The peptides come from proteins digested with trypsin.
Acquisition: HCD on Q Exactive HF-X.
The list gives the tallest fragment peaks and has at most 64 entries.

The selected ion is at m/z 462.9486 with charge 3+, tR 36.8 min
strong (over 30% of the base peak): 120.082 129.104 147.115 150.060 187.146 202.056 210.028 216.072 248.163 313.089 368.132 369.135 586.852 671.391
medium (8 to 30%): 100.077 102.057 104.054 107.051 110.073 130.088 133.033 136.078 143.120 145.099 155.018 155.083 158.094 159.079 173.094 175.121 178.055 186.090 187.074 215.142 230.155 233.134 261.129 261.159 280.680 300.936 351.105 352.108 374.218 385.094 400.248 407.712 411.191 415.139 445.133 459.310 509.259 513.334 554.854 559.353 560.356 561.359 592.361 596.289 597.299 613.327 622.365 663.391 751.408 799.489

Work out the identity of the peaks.
y1: 175.121
y4: 459.310
y6: 671.391
y7: 799.489
y7^2+: 400.248
y9^2+: 513.334
y10^2+: 586.852
b2: 215.142
y1-NH3: 158.094
y10-CH4SO^2+: 554.854
a2: 187.146
LM[Oxidation]L internal: 374.218
immonium M: 104.054

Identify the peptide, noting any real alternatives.
TLM[Oxidation]LIKPDGVKR
Conf.: confident

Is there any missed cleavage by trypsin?
Uncut after K11; total 1.

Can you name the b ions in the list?
b2.

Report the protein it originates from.
Nucleoside diphosphate kinase (ndk, A0AB35FY35, Leuconostoc gelidum), residues 5 to 16; it is shared, with other genes numbering 2.

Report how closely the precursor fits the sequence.
The calculated m/z comes out at 462.9428, for an error of +12.6 ppm.